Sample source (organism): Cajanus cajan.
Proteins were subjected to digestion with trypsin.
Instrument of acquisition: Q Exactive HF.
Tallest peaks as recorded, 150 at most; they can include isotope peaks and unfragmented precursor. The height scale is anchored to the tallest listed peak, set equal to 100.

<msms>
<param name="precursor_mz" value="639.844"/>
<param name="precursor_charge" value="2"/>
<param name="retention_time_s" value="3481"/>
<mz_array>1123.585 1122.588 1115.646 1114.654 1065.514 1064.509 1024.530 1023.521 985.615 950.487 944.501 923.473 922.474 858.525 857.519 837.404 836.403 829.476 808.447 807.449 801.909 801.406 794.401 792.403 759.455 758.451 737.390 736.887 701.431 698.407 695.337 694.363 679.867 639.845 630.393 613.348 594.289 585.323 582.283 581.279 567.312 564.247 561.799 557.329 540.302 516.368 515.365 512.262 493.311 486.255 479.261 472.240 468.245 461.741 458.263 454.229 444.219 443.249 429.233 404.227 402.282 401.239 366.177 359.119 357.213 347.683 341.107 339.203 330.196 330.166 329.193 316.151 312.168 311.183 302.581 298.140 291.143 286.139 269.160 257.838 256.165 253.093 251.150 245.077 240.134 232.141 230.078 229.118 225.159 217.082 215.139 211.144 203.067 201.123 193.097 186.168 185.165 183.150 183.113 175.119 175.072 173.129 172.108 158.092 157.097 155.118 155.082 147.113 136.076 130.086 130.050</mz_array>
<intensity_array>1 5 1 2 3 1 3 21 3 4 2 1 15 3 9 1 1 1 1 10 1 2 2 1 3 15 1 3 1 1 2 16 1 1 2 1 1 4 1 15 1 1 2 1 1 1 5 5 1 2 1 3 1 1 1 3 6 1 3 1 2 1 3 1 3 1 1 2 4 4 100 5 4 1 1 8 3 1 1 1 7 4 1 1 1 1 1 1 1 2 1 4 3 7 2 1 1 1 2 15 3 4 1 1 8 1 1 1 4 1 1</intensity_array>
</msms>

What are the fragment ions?
175.119 = y1 +R; 232.141 = y2 +G; 329.193 = y3 +P; 444.219 = y4 +D; 581.279 = y5 +H; 694.363 = y6 +I; 347.683 = y6++; 807.449 = y7 +I; 404.227 = y7++; 922.474 = y8 +D; 461.741 = y8++; 1023.521 = y9 +T; 512.262 = y9++; 1122.588 = y10 +V; 561.799 = y10++; 157.097 = b2 +GV; 256.165 = b3 +V; 357.213 = b4 +T; 472.240 = b5 +D; 585.323 = b6 +I; 698.407 = b7 +I; 950.487 = b9 +HD; 158.092 = y1-NH3; 311.183 = y3-H2O; 312.168 = y3-NH3; 564.247 = y5-NH3; 339.203 = b4-H2O; 454.229 = b5-H2O; 567.312 = b6-H2O; 557.329 = a6; 639.845 = prec++; 155.082 = int(PG); 173.129 = int(VT-CO); 183.113 = int(VT-H2O); 201.123 = int(VT); 217.082 = int(TD); 229.118 = int(DI); 251.150 = int(IH); 253.093 = int(HD); 298.140 = int(VTD-H2O); 316.151 = int(VTD); 330.166 = int(TDI); 366.177 = int(IHD); 429.233 = int(VTDI); 443.249 = int(TDII); 479.261 = int(DIIH); 330.196 = y3 isotope; 582.283 = y5 isotope; 808.447 = y7 isotope; 923.473 = y8 isotope; 1024.530 = y9 isotope; 1123.585 = y10 isotope

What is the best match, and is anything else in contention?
{"GVVTDIIHDPGR": 0.99}

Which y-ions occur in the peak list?
y1, y2, y3, y4, y5, y6, y7, y8, y9 and y10.